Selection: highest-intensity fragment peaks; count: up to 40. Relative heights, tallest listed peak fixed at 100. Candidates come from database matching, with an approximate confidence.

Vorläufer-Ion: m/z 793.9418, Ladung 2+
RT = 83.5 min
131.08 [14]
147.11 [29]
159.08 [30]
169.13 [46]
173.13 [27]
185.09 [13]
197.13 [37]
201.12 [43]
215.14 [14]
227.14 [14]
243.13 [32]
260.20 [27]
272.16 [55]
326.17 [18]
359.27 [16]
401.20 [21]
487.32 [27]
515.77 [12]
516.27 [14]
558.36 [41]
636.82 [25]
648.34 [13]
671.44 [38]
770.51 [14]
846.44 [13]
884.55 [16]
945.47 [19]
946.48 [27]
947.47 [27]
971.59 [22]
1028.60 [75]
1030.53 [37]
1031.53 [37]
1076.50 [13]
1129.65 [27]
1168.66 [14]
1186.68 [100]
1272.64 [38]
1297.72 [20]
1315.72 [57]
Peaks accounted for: 1186.68 is y12; 1028.60 is y10; 1315.72 is y13; 272.16 is b3; 558.36 is y5; 671.44 is y6; 243.13 is IE internal; 159.08 is b2; 147.11 is y1; 1129.65 is y11; 260.20 is y2; 487.32 is y4; 971.59 is y9; 401.20 is b4; 359.27 is y3; 884.55 is y8; 770.51 is y7; 1168.66 is y12-H2O; 131.08 is a2; 215.14 is IE-CO internal
Leading candidate: SAIEGTGSNVLAQVLK (near certain)
Elemental formula: C68H119N19O24; Intensity explained: 58%; Bond coverage: 14 of 15; From protein: Uncharacterized protein (AXG93_2953s1130, A0A176WNT8); Position in protein: 203-218; Measured neutral mass: 1585.869 Da

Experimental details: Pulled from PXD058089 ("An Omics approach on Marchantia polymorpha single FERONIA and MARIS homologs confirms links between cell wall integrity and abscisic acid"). The sample is from Marchantia polymorpha. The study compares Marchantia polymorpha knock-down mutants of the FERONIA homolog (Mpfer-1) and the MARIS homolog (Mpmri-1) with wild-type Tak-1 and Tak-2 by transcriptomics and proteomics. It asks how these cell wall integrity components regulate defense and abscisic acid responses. Sample details: run type: fraction series; material: thallus with rhizoids; pooled conditions: Tak-1, Tak-2, Mpfer-1, Mpmri-1; extract: strong cation exchange fractionation; fraction: SCX fraction 5. The protease used was trypsin. Recorded with HCD fragmentation (instrument: Q Exactive Plus).